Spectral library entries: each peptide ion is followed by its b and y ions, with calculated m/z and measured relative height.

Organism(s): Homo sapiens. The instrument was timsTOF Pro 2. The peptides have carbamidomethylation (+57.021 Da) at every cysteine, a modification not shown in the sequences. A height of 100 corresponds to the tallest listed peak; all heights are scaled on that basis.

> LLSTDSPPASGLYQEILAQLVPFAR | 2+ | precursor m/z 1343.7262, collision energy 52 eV
490.277 100 y4
530.282 23 b5
589.346 10 y5
617.314 88 b6
830.488 52 y7
901.525 10 y8
1139.594 57 b12
1302.658 47 b13

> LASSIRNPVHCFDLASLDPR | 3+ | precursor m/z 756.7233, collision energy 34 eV
272.172 77 y2
538.304 45 b10(2+)
587.315 66 y5
597.285 35 y10(2+)
618.319 74 b11(2+)
628.378 39 b6
658.352 12 y6
665.814 47 y11(2+)
691.854 39 b12(2+)
742.421 63 b7
749.367 54 b13(2+)
763.875 25 y13(2+)
771.436 10 y7
805.909 65 b14(2+)
841.428 21 b15(2+)
884.944 51 b16(2+)
886.463 11 y8
938.542 73 b9
941.486 23 b17(2+)
998.999 79 b18(2+)
999.005 100 y17(2+)
1042.521 10 y18(2+)
1075.601 13 b10
1193.562 29 y10
1330.621 24 y11

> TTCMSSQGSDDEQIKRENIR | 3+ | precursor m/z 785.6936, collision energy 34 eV
363.133 100 b3
593.339 45 y9(2+)
650.852 27 y10(2+)
708.365 26 y11(2+)
780.392 56 y13(2+)
844.422 11 y14(2+)
887.938 49 y15(2+)
928.569 60 y7
931.454 59 y16(2+)
996.974 59 y17(2+)
1076.989 45 y18(2+)

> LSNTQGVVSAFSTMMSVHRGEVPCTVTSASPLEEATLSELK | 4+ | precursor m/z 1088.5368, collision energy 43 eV
315.166 34 b3
389.239 44 y3
416.214 69 b4
476.271 98 y4
544.273 34 b5
589.356 16 y5
601.294 44 b6
615.335 92 y11(2+)
658.851 38 y12(2+)
690.403 43 y6
700.362 41 b7
761.440 36 y7
799.431 16 b8
837.943 100 y16(2+)
886.463 85 b9
890.483 36 y8
1017.009 74 y19(2+)
1017.498 38 b19(2+)
1160.065 38 b22(2+)
1229.662 61 y11
1292.648 66 b13
1316.694 84 y12
1387.731 56 y13
1439.188 16 b27(2+)
1474.764 75 y14
1518.223 41 b29(2+)
1561.739 16 b30(2+)
1575.811 34 y15
1674.880 16 y16

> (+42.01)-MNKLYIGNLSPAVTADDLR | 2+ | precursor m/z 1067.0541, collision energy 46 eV
288.203 41 y2
403.230 16 y3
416.196 87 b3
518.257 30 y4
529.280 100 b4
589.294 14 y5
690.342 43 y6
692.344 64 b5
805.428 96 b6
957.500 31 y9
1044.532 31 y10
1157.616 20 y11
1176.608 74 b10
1271.659 56 y12
1328.680 31 y13
1441.765 30 y14
1443.766 31 b13
1604.828 34 y15

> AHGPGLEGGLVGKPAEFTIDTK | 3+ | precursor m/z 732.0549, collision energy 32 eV
209.103 71 b2
248.160 34 y2
266.125 38 b3
363.187 29 y3
445.230 39 b10(2+)
476.271 28 y4
494.764 26 b11(2+)
511.264 27 y9(2+)
533.283 38 b6
575.311 48 y10(2+)
577.319 27 y5
587.322 100 b13(2+)
603.822 39 y11(2+)
635.849 46 b14(2+)
653.356 12 y12(2+)
662.326 40 b7
719.347 42 b8
724.388 25 y6
766.920 44 y15(2+)
776.369 55 b9
853.430 27 y7
889.453 12 b10
916.494 13 y18(2+)
965.020 69 y19(2+)
974.002 71 b20(2+)
988.521 44 b11
993.531 90 y20(2+)
1021.520 60 y9
1024.526 13 b21(2+)
1045.542 37 b12
1173.637 22 b13
1206.636 13 y11
1305.705 26 y12

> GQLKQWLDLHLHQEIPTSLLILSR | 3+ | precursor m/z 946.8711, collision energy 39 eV
753.936 100 y13(2+)
799.434 31 b13(2+)
863.955 11 b14(2+)
920.497 11 b15(2+)
969.515 11 b8
999.620 67 y9
1142.644 22 y19(2+)
1332.747 11 b23(2+)

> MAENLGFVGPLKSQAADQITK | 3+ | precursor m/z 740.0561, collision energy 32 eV
203.085 28 b2
332.127 74 b3
361.245 23 y3
446.170 21 b4
489.303 26 y4
545.299 61 y10(2+)
559.254 22 b5
616.276 26 b6
629.337 44 b12(2+)
650.367 53 y12(2+)
675.367 27 y6
678.878 51 y13(2+)
728.412 58 y14(2+)
746.404 62 y7
763.344 24 b7
801.946 54 y15(2+)
830.457 100 y16(2+)
874.463 23 y8
886.999 47 y17(2+)
929.462 45 b18(2+)
944.020 12 y18(2+)
961.495 23 y9
1008.542 95 y19(2+)
1044.060 82 y20(2+)
1299.727 28 y12
1455.817 11 y14

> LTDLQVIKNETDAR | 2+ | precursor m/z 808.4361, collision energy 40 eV
246.156 75 y2
330.166 97 b3
443.250 47 b4
462.231 27 y4
571.309 39 b5
591.273 69 y5
670.377 69 b6
705.316 69 y6
783.461 11 b7
833.411 26 y7
946.495 36 y8
1045.564 47 y9
1173.622 100 y10
1286.706 28 y11
1370.716 28 b12

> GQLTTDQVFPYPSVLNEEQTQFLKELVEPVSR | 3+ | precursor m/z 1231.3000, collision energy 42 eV
400.219 98 b4
587.315 40 y5
616.294 63 b6
843.421 63 b8
990.489 88 b9
1221.647 42 y21(2+)
1250.605 40 b11
1351.705 92 y23(2+)
1382.695 100 b24(2+)
1425.240 92 y24(2+)
1596.317 44 y27(2+)
1646.842 46 b15

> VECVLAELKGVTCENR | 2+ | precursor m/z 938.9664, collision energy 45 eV
389.149 100 b3
488.217 15 b4
578.235 24 y4
601.301 55 b5
672.339 41 b6
679.283 11 y5
778.351 32 y6
801.381 55 b7
835.373 60 y7
914.465 73 b8
963.468 11 y8
1042.560 25 b9
1076.552 49 y9
1099.582 33 b10
1198.650 47 b11
1205.594 49 y10
1276.631 61 y11
1389.715 11 y12
1488.784 11 y13

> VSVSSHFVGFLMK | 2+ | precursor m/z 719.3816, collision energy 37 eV
278.153 78 y2
286.176 34 b3
373.208 33 b4
391.237 16 y3
538.306 53 y4
595.327 45 y5
597.299 18 b6
694.396 77 y6
744.367 85 b7
841.464 18 y7
843.436 29 b8
900.457 60 b9
978.523 14 y8
1047.526 33 b10
1065.555 15 y9
1152.587 100 y10
1160.610 15 b11
1251.655 14 y11
1291.650 16 b12

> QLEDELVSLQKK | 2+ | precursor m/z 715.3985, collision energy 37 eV
275.208 13 y2
371.193 100 b3
403.266 39 y3
603.382 28 y5
702.451 51 y6
815.535 34 y7
944.578 38 y8
1059.604 30 y9
1188.647 51 y10